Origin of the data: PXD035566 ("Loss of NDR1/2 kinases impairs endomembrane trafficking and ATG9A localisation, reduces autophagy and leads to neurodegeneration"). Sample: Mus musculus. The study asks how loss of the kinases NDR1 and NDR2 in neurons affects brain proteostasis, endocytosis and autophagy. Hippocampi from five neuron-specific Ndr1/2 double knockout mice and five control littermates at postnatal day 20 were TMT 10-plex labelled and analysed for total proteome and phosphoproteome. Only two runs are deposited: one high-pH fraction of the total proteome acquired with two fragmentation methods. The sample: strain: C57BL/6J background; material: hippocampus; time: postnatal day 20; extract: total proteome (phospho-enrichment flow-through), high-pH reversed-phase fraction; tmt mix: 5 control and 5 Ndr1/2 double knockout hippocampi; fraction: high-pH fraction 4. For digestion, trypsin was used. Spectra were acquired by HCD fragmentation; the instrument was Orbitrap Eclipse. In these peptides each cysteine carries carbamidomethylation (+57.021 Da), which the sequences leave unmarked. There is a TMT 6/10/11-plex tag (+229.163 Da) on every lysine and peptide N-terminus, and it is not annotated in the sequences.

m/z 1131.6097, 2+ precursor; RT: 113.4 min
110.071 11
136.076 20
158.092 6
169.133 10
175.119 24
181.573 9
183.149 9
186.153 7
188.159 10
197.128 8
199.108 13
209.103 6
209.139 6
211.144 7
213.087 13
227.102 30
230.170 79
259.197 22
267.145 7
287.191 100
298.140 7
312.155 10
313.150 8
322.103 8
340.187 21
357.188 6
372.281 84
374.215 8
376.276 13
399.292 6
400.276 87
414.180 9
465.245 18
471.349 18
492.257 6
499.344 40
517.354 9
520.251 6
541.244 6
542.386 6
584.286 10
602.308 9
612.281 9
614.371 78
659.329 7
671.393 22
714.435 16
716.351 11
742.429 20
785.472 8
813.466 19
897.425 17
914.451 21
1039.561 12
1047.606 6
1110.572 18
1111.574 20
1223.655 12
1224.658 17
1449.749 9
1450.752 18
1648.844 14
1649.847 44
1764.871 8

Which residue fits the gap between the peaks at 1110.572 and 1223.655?
Between the peaks lies a gap of 113.083, matching leucine or isoleucine (L/I), for which the residue mass is 113.084.

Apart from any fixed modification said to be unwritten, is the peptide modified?
Yes, as follows: deamidation on N4.

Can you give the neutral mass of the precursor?
2261.205 Da [(m/z − 1.00728) × 2].

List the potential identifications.
GIVN(+0.98)GAAPELPVPTGGPMAGAR
Confidence: 0.99

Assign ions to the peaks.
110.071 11 none
136.076 20 none
158.092 6 y1-17
169.133 10 int PV-28
175.119 24 y1
181.573 9 none
183.149 9 int LP-28
186.153 7 none
188.159 10 none
197.128 8 int PV
199.108 13 int PT
209.103 6 none
209.139 6 none
211.144 7 int LP
213.087 13 none
227.102 30 int PE
230.170 79 intact tag
259.197 22 a1
267.145 7 none
287.191 100 b1
298.140 7 int APE
312.155 10 none
313.150 8 int PTGG
322.103 8 none
340.187 21 int PEL
357.188 6 y4-17
372.281 84 a2
374.215 8 y4
376.276 13 none
399.292 6 none
400.276 87 b2
414.180 9 none
465.245 18 none
471.349 18 a3
492.257 6 none
499.344 40 b3
517.354 9 none
520.251 6 none
541.244 6 int PTGGPM
542.386 6 none
584.286 10 none
602.308 9 y6
612.281 9 none
614.371 78 b4
659.329 7 y7
671.393 22 b5
714.435 16 a6
716.351 11 y8
742.429 20 b6
785.472 8 a7
813.466 19 b7
897.425 17 y10-17
914.451 21 y10
1039.561 12 b9
1047.606 6 none
1110.572 18 y12
1111.574 20 y12 isotope
1223.655 12 y13
1224.658 17 y13 isotope
1449.749 9 y15
1450.752 18 none
1648.844 14 y18
1649.847 44 none
1764.871 8 none